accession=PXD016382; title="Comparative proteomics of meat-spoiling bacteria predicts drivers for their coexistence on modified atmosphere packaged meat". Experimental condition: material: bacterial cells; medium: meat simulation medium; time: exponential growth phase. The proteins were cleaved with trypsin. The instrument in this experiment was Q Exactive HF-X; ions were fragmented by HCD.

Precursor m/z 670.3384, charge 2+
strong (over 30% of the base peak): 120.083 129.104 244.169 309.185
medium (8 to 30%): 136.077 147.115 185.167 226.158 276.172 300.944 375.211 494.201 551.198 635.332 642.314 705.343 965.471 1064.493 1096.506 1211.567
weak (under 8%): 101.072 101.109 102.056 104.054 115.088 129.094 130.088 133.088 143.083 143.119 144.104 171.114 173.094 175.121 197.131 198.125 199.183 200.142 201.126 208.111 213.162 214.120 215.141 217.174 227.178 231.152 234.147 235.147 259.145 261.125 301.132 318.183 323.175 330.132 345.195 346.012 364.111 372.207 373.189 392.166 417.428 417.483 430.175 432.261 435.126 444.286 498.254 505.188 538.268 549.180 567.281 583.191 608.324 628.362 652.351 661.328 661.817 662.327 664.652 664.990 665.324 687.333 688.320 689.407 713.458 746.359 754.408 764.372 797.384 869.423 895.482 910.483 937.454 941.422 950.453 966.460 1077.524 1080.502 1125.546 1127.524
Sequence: KFNWEPYMPK
How sure: 0.99
Molecular formula: C65H90N14O15S
Mass error: +14.3 ppm
Intensity explained: 49%
Bond coverage: 9 of 9
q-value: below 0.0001
Taxon: Leuconostoc gelidum
Order not fixed by the main ion series: none
Labelled peaks:
  101.109 a1
  102.056 immonium E
  104.054 immonium M
  120.083 immonium F
  129.104 y1-H2O
  130.088 y1-NH3
  136.077 immonium Y
  147.115 y1
  226.158 y2-H2O
  244.169 y2
  259.145 b2-NH3
  276.172 b2
  372.207 b3-H2O
  373.189 b3-NH3
  375.211 y3
  392.166 int(PYM)
  430.175 int(NWE)
  538.268 y4
  635.332 y5
  661.328 precursor-H2O++
  661.817 precursor-NH3++
  687.333 b5-H2O
  688.320 b5-NH3
  705.343 b5
  746.359 y6-H2O
  764.372 y6
  950.453 y7
  965.471 b7
  1064.493 y8
  1096.506 b8
  1211.567 y9